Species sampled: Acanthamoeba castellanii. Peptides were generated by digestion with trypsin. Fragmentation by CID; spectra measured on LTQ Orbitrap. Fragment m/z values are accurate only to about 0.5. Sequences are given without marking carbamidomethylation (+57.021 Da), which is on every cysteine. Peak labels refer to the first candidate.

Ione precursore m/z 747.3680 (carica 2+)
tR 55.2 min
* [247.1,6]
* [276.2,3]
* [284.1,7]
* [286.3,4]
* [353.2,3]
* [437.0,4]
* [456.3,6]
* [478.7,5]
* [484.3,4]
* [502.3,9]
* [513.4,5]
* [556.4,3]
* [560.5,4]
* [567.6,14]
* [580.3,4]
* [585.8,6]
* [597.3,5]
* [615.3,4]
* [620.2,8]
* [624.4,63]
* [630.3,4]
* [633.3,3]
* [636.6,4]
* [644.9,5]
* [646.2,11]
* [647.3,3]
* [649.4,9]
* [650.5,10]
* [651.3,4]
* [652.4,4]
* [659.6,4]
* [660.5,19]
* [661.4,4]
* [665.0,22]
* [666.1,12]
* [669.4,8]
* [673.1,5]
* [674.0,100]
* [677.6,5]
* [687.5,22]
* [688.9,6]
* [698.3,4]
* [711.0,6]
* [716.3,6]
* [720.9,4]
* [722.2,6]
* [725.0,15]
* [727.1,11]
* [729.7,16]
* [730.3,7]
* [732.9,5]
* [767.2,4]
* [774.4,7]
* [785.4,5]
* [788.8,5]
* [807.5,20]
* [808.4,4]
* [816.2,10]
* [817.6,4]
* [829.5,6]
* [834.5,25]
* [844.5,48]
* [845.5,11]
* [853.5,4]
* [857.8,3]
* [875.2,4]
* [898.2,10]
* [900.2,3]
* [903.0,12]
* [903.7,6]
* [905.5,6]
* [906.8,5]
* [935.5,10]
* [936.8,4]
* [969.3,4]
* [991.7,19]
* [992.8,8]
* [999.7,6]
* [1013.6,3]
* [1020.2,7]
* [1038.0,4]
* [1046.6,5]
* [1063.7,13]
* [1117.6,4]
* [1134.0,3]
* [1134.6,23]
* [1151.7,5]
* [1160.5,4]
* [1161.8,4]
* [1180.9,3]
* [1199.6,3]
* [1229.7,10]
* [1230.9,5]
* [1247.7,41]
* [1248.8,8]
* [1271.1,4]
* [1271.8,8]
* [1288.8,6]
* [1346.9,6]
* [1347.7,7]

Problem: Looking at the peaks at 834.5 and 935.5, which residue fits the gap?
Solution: Gap 101.0: threonine (T), residue mass 101.0.

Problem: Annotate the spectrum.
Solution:
mz,ion
1247.7,b12
834.5,b8
1134.6,b11
687.5,b7
807.5,y7
660.5,y6
1063.7,b10
935.5,b9
1229.7,b12-H2O
1248.8,b12 13C
669.4,b7-H2O
513.4,b5-H2O
661.4,y6 13C
808.4,y7 13C
1117.6,b11-NH3

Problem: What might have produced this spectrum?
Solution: WEGGTGVFTQALVE
Confidence: 99%

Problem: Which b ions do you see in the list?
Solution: b7, b8, b9, b10, b11 and b12.